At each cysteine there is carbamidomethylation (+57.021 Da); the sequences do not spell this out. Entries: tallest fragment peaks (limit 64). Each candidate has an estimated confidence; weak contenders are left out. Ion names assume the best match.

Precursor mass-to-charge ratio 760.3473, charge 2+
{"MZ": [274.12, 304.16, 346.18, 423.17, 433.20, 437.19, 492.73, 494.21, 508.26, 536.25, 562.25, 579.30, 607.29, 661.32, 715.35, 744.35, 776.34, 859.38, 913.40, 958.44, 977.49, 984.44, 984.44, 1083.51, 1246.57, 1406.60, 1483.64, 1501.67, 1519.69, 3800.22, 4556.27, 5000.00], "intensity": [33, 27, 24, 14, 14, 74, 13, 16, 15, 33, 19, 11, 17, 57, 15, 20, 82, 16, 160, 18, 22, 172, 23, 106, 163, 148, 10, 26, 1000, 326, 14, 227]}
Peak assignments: 304.16 (y2 +ER), 433.20 (y3 +E), 562.25 (y4 +E), 661.32 (y5 +V), 776.34 (y6 +D), 913.40 (y7 +H), 984.44 (y8 +A), 492.73 (y8++), 1083.51 (y9 +V), 1246.57 (y10 +Y), 1406.60 (y11 +C), 274.12 (b2 +LC), 437.19 (b3 +Y), 536.25 (b4 +V), 607.29 (b5 +A), 744.35 (b6 +H), 859.38 (b7 +D), 958.44 (b8 +V), 508.26 (a4), 579.30 (a5), 1519.69 (precursor), 423.17 (internal CYV), 494.21 (internal CYVA)
Call: LCYVAHDVEEER [0.99]
PTMs: only the fixed ones
Elemental formula: C64H98N18O23S
Calculated monoisotopic mass: 1518.6773 Da
Precursor mass error: +1.8 ppm
Bonds covered: 10 of 11
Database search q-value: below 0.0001
Neutral mass: 1518.680 Da

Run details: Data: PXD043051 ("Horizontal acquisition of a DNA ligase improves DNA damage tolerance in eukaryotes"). Origin (species): Adineta vaga. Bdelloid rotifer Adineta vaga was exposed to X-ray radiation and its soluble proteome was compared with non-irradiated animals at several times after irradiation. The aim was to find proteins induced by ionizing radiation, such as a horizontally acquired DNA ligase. The digestion used trypsin. Instrument for these spectra: timsTOF Pro.